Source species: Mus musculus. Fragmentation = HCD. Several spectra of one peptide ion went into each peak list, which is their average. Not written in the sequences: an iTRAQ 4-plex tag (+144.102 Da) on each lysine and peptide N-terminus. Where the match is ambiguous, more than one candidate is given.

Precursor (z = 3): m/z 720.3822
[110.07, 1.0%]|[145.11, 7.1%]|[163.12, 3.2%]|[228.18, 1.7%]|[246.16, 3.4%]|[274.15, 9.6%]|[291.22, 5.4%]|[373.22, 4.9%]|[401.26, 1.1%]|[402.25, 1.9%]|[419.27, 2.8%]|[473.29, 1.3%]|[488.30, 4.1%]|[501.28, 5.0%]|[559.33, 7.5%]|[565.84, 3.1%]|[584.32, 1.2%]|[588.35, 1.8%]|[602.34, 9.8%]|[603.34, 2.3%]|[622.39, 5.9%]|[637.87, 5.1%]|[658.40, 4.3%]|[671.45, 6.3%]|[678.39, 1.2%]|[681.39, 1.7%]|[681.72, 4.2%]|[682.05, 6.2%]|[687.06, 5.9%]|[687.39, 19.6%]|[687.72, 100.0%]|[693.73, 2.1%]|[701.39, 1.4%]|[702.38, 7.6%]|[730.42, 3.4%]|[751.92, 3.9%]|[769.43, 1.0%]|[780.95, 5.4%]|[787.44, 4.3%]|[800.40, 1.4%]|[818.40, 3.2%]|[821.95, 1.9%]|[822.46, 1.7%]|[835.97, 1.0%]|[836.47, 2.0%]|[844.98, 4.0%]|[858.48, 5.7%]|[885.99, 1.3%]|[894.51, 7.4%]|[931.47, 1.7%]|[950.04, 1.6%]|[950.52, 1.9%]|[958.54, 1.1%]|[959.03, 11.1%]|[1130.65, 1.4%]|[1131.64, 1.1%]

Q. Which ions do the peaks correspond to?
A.
291.22,y1
419.27,y2
274.15,b1
373.22,b2
501.28,b3
818.40,b6
931.47,b7
637.87,b9 2+
702.38,b10 2+
751.92,b11 2+
787.44,b12 2+
401.26,y2-H2O
402.25,y2-NH3
488.30,y3-H3PO4
559.33,y4-H3PO4
658.40,y5-H3PO4
858.48,y7-H3PO4
565.84,y8-H3PO4 2+
622.39,y9-H3PO4 2+
730.42,y11-H3PO4 2+
780.95,y12-H3PO4 2+
844.98,y13-H3PO4 2+
894.51,y14-H3PO4 2+
584.32,b4-H2O
800.40,b6-H2O
821.95,b13-H3PO4 2+
885.99,b14-H3PO4 2+
246.16,a1
473.29,a3
687.72,precursor-H3PO4 3+
145.11,whole tag
822.46,b13-H3PO4 2+ 13C

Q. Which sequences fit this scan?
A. EVQTSELKAEVAS[Phospho]QK
Estimated confidence: high

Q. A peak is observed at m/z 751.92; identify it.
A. Ion b11 2+ is the peak at m/z 751.92: the first 11 residues (EVQTSELKAEV), charge 2+.

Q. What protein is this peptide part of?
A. Band 4.1-like protein 2 (Epb41l2, O70318), residues 189 to 203.

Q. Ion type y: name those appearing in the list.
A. y1 and y2.